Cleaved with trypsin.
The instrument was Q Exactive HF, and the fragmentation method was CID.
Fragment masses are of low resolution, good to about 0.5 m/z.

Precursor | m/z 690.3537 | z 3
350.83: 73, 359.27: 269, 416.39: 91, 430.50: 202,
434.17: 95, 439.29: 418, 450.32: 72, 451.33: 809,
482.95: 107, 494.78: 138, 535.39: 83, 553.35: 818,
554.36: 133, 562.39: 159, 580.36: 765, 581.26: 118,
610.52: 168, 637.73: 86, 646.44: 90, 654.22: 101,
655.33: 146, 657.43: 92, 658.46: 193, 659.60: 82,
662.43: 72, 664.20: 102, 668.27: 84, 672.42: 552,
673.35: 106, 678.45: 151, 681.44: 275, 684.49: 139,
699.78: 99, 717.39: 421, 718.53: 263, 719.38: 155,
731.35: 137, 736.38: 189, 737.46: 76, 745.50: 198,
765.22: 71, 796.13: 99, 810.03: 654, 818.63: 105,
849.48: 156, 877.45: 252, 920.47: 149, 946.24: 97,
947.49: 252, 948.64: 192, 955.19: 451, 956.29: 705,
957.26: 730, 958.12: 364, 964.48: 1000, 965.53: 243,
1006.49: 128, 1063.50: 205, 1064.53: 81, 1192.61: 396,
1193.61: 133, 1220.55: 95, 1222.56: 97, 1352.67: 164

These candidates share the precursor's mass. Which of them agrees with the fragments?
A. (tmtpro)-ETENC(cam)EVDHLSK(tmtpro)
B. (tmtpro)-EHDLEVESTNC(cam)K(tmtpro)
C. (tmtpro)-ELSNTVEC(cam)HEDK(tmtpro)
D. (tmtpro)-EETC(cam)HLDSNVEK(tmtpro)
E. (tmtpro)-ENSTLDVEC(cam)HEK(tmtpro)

The answer is E. Matched b and y ions per candidate: 7 for A, 5 for B, 10 for C, 8 for D and 20 for E.

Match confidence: very high
What each peak is:
ion	m/z
y3^2	359.27
b1	434.17
y1	451.33
b6^2	482.95
y6^2	553.35
y2-H2O	562.39
y2	580.36
y2 M+1	581.26
y8-H2O^2	658.46
parent-H2O^3	684.49
y3	717.39
b4	736.38
b4 M+1	737.46
b10^2	745.50
b11^2	810.03
y11^2	818.63
b5	849.48
y4	877.45
b6-NH3	947.49
b6-NH3 M+1	948.64
b6	964.48
b6 M+1	965.53
y5	1006.49
b7	1063.50
b7 M+1	1064.53
b8	1192.61
b8 M+1	1193.61
y7	1220.55
b9	1352.67